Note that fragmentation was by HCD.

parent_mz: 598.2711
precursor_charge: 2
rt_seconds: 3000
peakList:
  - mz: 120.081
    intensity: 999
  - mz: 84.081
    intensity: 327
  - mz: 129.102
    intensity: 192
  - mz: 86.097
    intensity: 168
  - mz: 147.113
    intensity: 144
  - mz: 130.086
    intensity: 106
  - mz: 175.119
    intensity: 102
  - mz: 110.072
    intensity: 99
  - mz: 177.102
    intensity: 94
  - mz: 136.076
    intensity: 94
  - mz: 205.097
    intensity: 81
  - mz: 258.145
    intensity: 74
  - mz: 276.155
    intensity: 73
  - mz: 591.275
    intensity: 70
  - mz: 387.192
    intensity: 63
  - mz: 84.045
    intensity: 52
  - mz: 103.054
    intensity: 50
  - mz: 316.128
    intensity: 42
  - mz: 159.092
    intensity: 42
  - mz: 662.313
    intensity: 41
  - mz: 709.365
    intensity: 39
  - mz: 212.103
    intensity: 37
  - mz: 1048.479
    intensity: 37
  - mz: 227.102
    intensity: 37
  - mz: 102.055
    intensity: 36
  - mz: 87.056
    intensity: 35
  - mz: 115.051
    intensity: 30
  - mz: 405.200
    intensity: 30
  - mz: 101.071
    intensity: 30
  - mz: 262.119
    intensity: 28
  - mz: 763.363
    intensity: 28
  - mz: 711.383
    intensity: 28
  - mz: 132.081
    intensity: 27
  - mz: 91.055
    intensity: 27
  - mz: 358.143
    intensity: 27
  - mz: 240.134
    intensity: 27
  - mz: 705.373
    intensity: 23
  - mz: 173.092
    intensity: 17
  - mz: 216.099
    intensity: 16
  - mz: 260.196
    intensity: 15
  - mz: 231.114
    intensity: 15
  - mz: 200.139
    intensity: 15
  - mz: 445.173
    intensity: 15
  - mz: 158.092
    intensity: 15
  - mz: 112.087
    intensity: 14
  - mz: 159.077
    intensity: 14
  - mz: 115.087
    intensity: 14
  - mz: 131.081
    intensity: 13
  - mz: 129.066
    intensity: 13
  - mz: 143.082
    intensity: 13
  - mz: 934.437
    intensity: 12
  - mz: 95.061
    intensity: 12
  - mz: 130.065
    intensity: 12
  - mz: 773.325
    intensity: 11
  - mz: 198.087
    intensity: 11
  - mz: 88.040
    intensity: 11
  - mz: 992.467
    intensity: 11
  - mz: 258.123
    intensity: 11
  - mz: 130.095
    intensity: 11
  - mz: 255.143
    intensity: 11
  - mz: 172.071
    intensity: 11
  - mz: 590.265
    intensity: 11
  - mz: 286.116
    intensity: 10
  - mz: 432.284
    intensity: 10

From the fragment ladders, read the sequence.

For the precursor at m/z 598.2711 in charge state 2+, the neutral mass is 1194.528 Da.

Reading the y ions from the C-terminus, with water plus a proton (19.018) as the start:
y1 147.113: +128.095 = K
y2 276.155: +129.042 = E
y3 405.200: +129.045 = E
y4 591.275: +186.075 = W
y5 662.313: +71.038 = A
y6 763.363: +101.050 = T
y8 934.437: +171.074 = a gap (could be G + N, in either order)
y? 1048.479: +114.042 = tentatively N, or G + G
Subtract the last y ion from the whole peptide (MH+): 147.06 = F

b fragments, read from the N-terminus, starting with one proton (1.007):
b2 205.097: +204.090 = a gap (could be F + G, in either order)
b3 262.119: +57.022 = G

Between the cleavages of b 205.097 and y 1048.479, by the precursor mass: 57.03 = G

Partial sequence: FGG[171.074]TAWEEK.

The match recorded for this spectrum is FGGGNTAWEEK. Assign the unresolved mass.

GN accounts for the 171.074 gap (calc. 171.064).
Calculated mass 1194.531 Da; observed 1194.528 Da.

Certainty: confident
Peak assignments: immonium F = 120.08 | immonium K-17 = 84.08 | y1-18 = 129.10 | y1 = 147.11 | y1-17 = 130.09 | a2 = 177.10 | b2 = 205.10 | y2-18 = 258.15 | y2 = 276.16 | y4 = 591.28 | y3-18 = 387.19 | immonium E-18 = 84.05 | internal WE = 316.13 | immonium W = 159.09 | y5 = 662.31 | y10 = 1048.48 | immonium E = 102.06 | immonium N = 87.06 | internal GG = 115.05 | y3 = 405.20 | b3 = 262.12 | y6 = 763.36 | internal TA = 173.09 | internal NT = 216.10 | internal WEE = 445.17 | y8 = 934.44 | internal NT-18 = 198.09 | internal AW = 258.12 | internal GN = 172.07 | internal GGGN = 286.12